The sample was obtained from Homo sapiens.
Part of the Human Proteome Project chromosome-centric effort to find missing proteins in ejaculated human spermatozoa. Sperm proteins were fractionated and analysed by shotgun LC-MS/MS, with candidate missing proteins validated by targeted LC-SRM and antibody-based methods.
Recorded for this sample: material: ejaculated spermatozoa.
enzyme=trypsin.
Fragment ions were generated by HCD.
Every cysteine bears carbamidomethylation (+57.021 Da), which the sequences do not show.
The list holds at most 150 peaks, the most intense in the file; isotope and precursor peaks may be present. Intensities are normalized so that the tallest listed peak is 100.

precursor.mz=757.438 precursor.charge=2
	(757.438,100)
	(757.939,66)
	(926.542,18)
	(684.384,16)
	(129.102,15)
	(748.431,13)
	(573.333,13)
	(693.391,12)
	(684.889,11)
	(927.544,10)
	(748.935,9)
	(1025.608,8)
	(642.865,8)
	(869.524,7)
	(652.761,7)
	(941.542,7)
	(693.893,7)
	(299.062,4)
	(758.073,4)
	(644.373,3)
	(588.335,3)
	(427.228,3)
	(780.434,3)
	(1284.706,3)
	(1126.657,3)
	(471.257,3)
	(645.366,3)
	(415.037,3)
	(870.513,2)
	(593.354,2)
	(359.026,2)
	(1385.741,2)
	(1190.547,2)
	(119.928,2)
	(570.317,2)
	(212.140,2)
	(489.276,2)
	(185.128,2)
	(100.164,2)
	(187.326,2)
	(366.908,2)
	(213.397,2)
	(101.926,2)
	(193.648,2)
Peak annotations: 573.333 is y6 | 644.373 is y7 +A | 869.524 is y9 +PK | 926.542 is y10 +G | 1025.608 is y11 +V | 1126.657 is y12 +T | 642.865 is y14++ +SA | 693.391 is y15++ +T | 588.335 is b6 | 645.366 is b7 +G | 870.513 is b9 +PK | 941.542 is b10 +A | 684.384 is b15++ | 129.102 is y1-H2O | 212.140 is b2-H2O | 471.257 is b5-H2O | 570.317 is b6-H2O | 748.431 is p-H2O++ | 757.438 is p++ | 427.228 is PSGGK internal | 684.889 is b15++ 13C | 693.893 is y15++ 13C | 748.935 is p-H2O++ 13C | 757.939 is p++ 13C | 927.544 is y10 13C
Peptide call: KTSATVGPKAPSGGKK
Confidence: 99%
Elemental formula: C65H116N20O21
Calculated monoisotopic mass: 1512.8624 Da
Matched intensity: 88%
Bonds covered: 9 of 15
From protein: Histone H2AX (H2AX, P16104)
Location: 120-135
Organism: Homo sapiens